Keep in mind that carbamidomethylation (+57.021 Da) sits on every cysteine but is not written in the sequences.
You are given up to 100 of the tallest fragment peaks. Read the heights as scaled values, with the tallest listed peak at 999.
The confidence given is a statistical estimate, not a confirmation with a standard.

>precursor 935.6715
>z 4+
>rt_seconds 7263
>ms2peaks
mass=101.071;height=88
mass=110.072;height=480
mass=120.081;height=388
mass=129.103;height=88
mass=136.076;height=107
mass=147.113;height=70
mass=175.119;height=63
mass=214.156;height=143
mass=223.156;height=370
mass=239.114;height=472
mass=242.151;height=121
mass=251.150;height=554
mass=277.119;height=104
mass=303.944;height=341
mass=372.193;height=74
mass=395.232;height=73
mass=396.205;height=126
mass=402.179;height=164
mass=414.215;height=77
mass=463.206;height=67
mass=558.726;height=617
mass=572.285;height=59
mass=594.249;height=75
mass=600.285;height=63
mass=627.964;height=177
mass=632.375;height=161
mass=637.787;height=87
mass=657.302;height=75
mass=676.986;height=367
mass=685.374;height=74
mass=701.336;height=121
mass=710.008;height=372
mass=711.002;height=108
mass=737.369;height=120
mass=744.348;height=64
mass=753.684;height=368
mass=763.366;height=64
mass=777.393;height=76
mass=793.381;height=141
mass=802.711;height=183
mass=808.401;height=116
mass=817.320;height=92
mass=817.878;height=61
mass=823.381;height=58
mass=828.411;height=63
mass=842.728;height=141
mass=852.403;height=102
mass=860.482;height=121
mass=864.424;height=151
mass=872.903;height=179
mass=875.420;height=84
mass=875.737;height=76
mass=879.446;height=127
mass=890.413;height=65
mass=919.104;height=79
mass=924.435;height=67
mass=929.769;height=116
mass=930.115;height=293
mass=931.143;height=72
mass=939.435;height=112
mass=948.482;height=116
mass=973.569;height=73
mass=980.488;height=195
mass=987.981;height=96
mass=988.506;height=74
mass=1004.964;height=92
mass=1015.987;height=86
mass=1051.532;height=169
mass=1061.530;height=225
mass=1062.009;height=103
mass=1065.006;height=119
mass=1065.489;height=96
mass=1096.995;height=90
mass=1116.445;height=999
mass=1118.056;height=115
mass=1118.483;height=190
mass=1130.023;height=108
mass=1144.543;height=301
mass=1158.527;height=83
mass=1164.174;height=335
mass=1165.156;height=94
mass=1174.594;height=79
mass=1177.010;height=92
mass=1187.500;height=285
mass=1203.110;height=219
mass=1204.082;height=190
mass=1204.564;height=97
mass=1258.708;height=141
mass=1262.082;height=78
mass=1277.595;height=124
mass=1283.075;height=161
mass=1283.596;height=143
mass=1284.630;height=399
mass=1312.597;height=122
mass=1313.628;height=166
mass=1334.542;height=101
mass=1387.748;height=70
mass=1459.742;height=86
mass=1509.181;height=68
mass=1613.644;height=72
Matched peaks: y8 = 1116.445 | y8(2+) = 558.726 | b2 = 251.150 | immonium H = 110.072 | int(TH) = 239.114 | immonium F = 120.081 | b19(3+) = 710.008 | a2 = 223.156 | b20(3+) = 753.684 | b18(3+) = 676.986 | y9 = 1187.500 | b21(3+) = 802.711 | b16(2+) = 872.903 | b17(3+) = 627.964 | int(IQ-CO) = 214.156 | b3-H2O = 396.205 | b23(2+) = 1312.597 | int(IQ) = 242.151 | b6 = 701.336 | b20(2+) = 1130.023 | immonium Y = 136.076 | y10 = 1334.542 | y6 = 817.320 | y19(2+) = 1177.010 | immonium Q = 101.071 | b11(2+) = 637.787 | b23(3+) = 875.420 | y21(2+) = 1262.082 | b3 = 414.215 | y5 = 657.302 | y9(2+) = 594.249 | y3 = 463.206 | y1 = 175.119
Rank 1: HLYTADMFTHGIQSAAHFVMFFAPW(ox)CGHCQR [0.85] or HLYTADMFTHGIQSAAHFVMFFAP(ox)WCGHCQR [0.15]
The fragments leave the site open.
Mods: oxidation on W25 | Error: +1.0 ppm | Bond coverage: 18 of 30 | From protein: Thioredoxin domain-containing protein 5 (Txndc5, Q91W90) | Residues: 50-80

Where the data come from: Species of origin: Mus musculus. Recorded for this sample: genotype: wild type; health: healthy. The sample was digested using trypsin. Run on Q Exactive HF-X, fragmented with HCD.